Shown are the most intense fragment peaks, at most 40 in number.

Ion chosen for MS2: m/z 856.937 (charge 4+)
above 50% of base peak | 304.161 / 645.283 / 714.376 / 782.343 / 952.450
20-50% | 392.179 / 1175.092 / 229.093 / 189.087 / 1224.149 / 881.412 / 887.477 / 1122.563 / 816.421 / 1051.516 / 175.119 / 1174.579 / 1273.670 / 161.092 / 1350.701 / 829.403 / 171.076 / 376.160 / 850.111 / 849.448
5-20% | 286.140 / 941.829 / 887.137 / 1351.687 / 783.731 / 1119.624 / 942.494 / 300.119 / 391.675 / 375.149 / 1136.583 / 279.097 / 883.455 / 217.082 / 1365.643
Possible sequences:
- TSEGLDYLVVATTRPETLLGDAAVAVHPEDER [near certain]
Calculated mass: 3423.7158 Da
Explained intensity: 65%
Backbone bonds with an ion: 14 of 31
Protein match: Valine--tRNA ligase (valS, Q9HXH0)
Protein positions: 207-238
Protein's organism: Pseudomonas aeruginosa
Neutral mass: 3423.719 Da
Residues the ladder does not order: T1-S2, E3-G4, L5-Y7, V10-L19, G20-A22, P28-D30
Matched peaks: y2 (304.161), y5 (645.283), y6 (782.343), y8 (952.450), internal LDY (392.179), b2 (189.087), y7 (881.412), y25+++ iso1 (887.477), y10 (1122.563), y23+++ (816.421), y9 (1051.516), y1 (175.119), y24++ (1273.670), a2 (161.092), b2-H2O (171.076), y24+++ (849.448), internal GLD (286.140), y25+++ (887.137), b3-H2O (300.119), y6++ (391.675), b4 (375.149), internal DY (279.097), internal SE (217.082), y13 (1365.643)

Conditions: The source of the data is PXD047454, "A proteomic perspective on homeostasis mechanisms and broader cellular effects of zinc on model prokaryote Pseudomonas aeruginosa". Species of origin: Pseudomonas aeruginosa PAO1. Conditions of this sample: material: cells; medium: M9 minimal medium; time: 16 h (mid-log phase). enzyme=trypsin. Note that the instrument was Q Exactive.